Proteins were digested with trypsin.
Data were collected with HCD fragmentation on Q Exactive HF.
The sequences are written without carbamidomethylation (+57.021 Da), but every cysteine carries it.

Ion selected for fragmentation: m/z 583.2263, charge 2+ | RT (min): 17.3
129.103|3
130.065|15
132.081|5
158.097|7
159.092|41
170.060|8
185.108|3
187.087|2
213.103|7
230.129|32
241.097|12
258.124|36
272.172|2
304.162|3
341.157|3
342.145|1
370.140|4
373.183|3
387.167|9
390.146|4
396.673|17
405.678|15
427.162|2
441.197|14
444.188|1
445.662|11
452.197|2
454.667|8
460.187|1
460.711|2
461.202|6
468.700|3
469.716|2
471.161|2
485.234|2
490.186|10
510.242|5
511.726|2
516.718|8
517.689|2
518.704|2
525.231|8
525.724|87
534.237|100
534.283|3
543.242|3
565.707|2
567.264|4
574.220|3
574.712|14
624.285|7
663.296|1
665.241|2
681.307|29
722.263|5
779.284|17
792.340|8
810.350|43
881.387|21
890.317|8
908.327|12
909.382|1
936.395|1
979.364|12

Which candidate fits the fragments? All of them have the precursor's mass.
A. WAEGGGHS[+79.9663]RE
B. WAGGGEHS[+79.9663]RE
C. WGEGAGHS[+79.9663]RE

The answer is A, WAEGGGHS[+79.9663]RE. For the b and y ions, the match counts are 13 for A, 7 for B and 5 for C.

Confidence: 99%
Peak identities:
159.092 W immonium
230.129 a2
258.124 b2
304.162 y2
341.157 y7-H3PO4++
373.183 y3-H3PO4
387.167 b3
390.146 y7++
405.678 y8-H3PO4++
441.197 y9-H3PO4++
444.188 b4
445.662 y8-H2O++
454.667 y8++
460.711 b9-H3PO4++
471.161 y3
490.186 y9++
510.242 y4-H3PO4
534.237 parent-H3PO4++
567.264 y5-H3PO4
574.220 parent-H2O++
574.712 parent-NH3++
624.285 y6-H3PO4
665.241 y5
681.307 y7-H3PO4
722.263 y6
779.284 y7
810.350 y8-H3PO4
881.387 y9-H3PO4
890.317 y8-H2O
908.327 y8
979.364 y9